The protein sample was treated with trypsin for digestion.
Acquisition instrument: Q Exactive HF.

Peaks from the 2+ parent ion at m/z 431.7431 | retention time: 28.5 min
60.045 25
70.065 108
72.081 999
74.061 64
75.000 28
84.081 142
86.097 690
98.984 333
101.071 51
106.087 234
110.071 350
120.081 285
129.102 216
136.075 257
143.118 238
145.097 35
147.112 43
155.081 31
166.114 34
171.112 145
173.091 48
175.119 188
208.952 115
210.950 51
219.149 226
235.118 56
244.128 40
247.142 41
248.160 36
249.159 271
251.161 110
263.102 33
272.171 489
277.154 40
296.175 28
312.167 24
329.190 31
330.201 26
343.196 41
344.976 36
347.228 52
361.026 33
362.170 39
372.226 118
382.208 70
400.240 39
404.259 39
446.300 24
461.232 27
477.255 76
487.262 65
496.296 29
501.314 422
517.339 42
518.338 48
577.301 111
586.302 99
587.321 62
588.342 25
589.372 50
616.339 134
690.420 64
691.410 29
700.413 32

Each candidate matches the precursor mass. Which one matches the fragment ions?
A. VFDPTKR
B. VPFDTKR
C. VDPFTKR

A. b and y ions that find a matching peak: 8 for A, 3 for B and 3 for C.

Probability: 0.99
Annotated peaks: immonium P 70.065; immonium V 72.081; immonium T 74.061; immonium K-NH3 84.081; immonium F 120.081; y1 175.119; a2 219.149; b2 247.142; y4^2 251.161; b3 362.170; y6^2 382.208; y3 404.259; y4 501.314; y5 616.339